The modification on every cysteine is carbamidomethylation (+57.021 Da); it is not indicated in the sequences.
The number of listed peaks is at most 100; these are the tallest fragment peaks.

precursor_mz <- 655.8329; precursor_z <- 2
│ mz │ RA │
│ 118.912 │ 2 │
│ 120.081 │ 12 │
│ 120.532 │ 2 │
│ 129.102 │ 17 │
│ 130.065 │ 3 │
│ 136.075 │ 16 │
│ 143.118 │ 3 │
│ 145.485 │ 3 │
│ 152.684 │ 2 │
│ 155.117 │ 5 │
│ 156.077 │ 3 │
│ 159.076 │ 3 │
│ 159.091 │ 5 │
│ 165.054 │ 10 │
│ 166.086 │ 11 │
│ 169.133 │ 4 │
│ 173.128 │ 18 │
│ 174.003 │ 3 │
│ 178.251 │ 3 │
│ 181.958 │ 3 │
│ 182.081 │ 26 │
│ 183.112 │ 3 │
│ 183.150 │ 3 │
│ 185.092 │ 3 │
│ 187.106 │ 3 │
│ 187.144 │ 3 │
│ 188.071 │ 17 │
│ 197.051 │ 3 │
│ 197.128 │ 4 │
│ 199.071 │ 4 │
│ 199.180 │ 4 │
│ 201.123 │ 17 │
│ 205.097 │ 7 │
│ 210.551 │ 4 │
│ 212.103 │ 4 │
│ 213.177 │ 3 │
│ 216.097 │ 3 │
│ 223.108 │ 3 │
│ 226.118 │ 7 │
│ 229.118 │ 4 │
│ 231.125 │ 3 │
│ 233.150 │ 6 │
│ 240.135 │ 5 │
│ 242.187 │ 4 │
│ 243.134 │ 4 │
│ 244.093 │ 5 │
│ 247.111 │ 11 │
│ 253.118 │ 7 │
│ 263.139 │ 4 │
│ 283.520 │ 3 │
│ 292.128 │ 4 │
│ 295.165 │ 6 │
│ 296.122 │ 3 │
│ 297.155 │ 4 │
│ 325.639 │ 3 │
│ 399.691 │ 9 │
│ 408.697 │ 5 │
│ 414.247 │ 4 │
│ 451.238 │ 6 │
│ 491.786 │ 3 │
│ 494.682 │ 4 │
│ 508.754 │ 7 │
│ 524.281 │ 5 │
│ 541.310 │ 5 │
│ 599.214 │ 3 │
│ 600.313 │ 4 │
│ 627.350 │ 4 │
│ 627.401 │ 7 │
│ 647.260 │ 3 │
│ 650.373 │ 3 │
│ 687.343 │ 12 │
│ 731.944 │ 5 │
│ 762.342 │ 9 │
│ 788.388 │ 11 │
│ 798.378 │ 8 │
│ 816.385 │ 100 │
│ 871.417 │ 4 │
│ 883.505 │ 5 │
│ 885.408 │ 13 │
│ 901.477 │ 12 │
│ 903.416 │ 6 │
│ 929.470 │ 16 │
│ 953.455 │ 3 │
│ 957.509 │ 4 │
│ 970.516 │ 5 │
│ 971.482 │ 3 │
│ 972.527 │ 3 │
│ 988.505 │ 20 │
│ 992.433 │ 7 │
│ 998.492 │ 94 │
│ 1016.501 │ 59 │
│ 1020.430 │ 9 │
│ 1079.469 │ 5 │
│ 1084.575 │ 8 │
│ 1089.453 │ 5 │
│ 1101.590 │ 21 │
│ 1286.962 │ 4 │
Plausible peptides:
#1 SGIREGSEISIY | 99%
Calculated mass: 1309.6514 Da | Mass error: -0.1 ppm | Intensity explained: 54% | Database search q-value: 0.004 | From protein: Propionyl-CoA carboxylase alpha chain, mitochondrial (pcca-1, Q19842) | Protein's organism: Caenorhabditis elegans | Measured neutral mass: 1309.651 Da | Residues the ladder does not order: S1-R4, E5-G6
Matched peaks: 816.385 [b8]; 998.492 [b10-H2O]; 1016.501 [b10]; 182.081 [y1]; 988.505 [a10]; 173.128 [IS-CO internal]; 201.123 [IS internal]; 136.075 [imm. Y]; 929.470 [b9]; 901.477 [a9]; 687.343 [b7]; 788.388 [a8]; 399.691 [b8-H2O^2+]; 798.378 [b8-H2O]; 508.754 [b10^2+]; 295.165 [y2]; 240.135 [b3-H2O]; 408.697 [b8^2+]; 414.247 [b4]; 600.313 [b6]; 243.134 [EI internal]; 183.112 [IS-H2O internal]

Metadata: The sample originates from Caenorhabditis elegans. Experimental condition: strain: syp-4::ha(ie29); gfp::cosa-1(meIs8); genotype: HA-tagged SYP-4, GFP-tagged COSA-1; material: meiotic nuclei from germline; time: young adult (48 hours after L1); medium: peptone-enriched nematode growth medium with E. coli OP50; treatment: bait: anti-HA antibody (SYP-4::HA); extract: anti-HA immunoprecipitation, in-gel digestion. Protein cleavage by chymotrypsin.